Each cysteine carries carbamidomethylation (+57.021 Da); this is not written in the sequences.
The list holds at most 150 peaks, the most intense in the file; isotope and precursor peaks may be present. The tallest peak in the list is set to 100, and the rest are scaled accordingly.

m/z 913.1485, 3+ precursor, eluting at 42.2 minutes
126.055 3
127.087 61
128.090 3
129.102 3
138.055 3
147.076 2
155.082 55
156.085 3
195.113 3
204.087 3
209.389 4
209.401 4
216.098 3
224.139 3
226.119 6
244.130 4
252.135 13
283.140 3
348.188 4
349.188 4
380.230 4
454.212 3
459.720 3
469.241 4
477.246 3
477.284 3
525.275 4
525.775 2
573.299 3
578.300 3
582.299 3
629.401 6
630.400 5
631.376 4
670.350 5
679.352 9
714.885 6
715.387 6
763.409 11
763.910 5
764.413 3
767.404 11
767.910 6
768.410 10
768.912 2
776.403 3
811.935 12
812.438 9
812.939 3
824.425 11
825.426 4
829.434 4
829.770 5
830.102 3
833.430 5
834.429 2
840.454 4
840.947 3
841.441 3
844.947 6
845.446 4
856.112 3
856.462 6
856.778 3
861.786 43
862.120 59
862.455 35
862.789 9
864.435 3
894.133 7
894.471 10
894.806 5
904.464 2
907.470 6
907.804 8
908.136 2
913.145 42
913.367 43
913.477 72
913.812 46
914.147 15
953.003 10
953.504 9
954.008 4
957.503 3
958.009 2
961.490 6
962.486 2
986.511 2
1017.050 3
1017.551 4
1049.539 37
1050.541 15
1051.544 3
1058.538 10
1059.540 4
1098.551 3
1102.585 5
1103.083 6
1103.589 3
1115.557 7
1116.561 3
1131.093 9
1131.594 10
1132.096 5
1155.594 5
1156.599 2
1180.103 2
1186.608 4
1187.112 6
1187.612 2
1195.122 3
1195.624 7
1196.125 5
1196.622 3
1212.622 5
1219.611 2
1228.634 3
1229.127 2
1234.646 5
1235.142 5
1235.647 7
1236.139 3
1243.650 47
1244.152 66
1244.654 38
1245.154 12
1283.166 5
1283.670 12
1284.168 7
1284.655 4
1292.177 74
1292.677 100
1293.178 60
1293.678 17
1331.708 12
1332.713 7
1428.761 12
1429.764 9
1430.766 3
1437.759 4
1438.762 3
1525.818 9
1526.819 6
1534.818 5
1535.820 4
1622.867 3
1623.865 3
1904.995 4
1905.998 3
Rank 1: GPPPQGGNKPQGPPPPGKPQGPPPQGGSK
Chance of being right: 99%
Lower-ranked matches: none in contention
Elemental formula: C121H189N37O36 | Calculated mass: 2736.4096 Da | Intensity explained: 87% | Backbone bonds with an ion: 20 of 28 | Protein: Basic salivary proline-rich protein 2 (PRB2, P02812) | Species: Homo sapiens | Residues the ladder does not order: G7-N8, P10-Q11, G17-K18, P19-Q20, P24-Q25, G26-K29
Marked peaks:
  127.087 a2
  128.090 a2 M+1
  129.102 y1-18
  155.082 b2
  156.085 b2 M+1
  195.113 internal PP
  224.139 a3
  226.119 internal PQ
  252.135 b3
  283.140 internal PQG
  348.188 y4
  349.188 b4
  380.230 internal PPGK
  477.246 b5
  477.284 internal PPPGK
  525.275 y11^2+
  525.775 y11^2+ M+1
  573.299 y6
  582.299 internal PQGGNK
  670.350 y7
  714.885 y15^2+
  715.387 y15^2+ M+1
  763.409 y16^2+
  763.910 y16^2+ M+1
  764.413 y16^2+ M+2
  767.404 y8
  768.410 y8 M+1
  811.935 y17^2+
  812.438 y17^2+ M+1
  812.939 y17^2+ M+2
  824.425 y9
  825.426 y9 M+1
  829.434 y26^3+
  829.770 y26^3+ M+1
  830.102 y26^3+ M+2
  833.430 b9
  834.429 b9 M+1
  840.454 y18^2+
  844.947 b18^2+
  845.446 b18^2+ M+1
  861.786 y27^3+
  862.120 y27^3+ M+1
  862.455 y27^3+ M+2
  862.789 y27^3+ M+3
  894.133 y28^3+
  894.471 y28^3+ M+1
  894.806 y28^3+ M+2
  907.470 parent-17^3+
  907.804 parent-17^3+ M+1
  908.136 parent-17^3+ M+2
  913.145 parent^3+
  913.477 parent^3+ M+1
  913.812 parent^3+ M+2
  914.147 parent^3+ M+3
  953.003 y20^2+
  953.504 y20^2+ M+1
  954.008 y20^2+ M+2
  957.503 b20^2+
  958.009 b20^2+ M+1
  1017.050 y21^2+
  1017.551 y21^2+ M+1
  1049.539 y11
  1050.541 y11 M+1
  1051.544 y11 M+2
  1058.538 b11
  1059.540 b11 M+1
  1102.585 y23^2+
  1103.083 y23^2+ M+1
  1103.589 y23^2+ M+2
  1115.557 b12
  1116.561 b12 M+1
  1131.093 y24^2+
  1131.594 y24^2+ M+1
  1132.096 y24^2+ M+2
  1186.608 b25-18^2+
  1187.112 b25-18^2+ M+1
  1187.612 b25-18^2+ M+2
  1195.122 y25^2+
  1195.624 b25^2+
  1196.125 b25^2+ M+1
  1196.622 b25^2+ M+2
  1212.622 b13
  1234.646 y13
  1243.650 y26^2+
  1244.152 y26^2+ M+1
  1244.654 y26^2+ M+2
  1245.154 y26^2+ M+3
  1283.166 y27-18^2+
  1283.670 y27-17^2+
  1284.168 y27-17^2+ M+1
  1292.177 y27^2+
  1292.677 y27^2+ M+1
  1293.178 y27^2+ M+2
  1293.678 y27^2+ M+3
  1331.708 y14
  1332.713 y14 M+1
  1428.761 y15
  1429.764 y15 M+1
  1430.766 y15 M+2
  1525.818 y16
  1526.819 y16 M+1
  1622.867 y17
  1623.865 y17 M+1
  1904.995 y20
  1905.998 y20 M+1

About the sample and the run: Sample from Homo sapiens. Sample conditions: material: stimulated saliva; extract: LysC and trypsin digest; method: nano-LC C18 reversed phase, Q Exactive HF, top12 DDA HCD. The fragments were produced by HCD.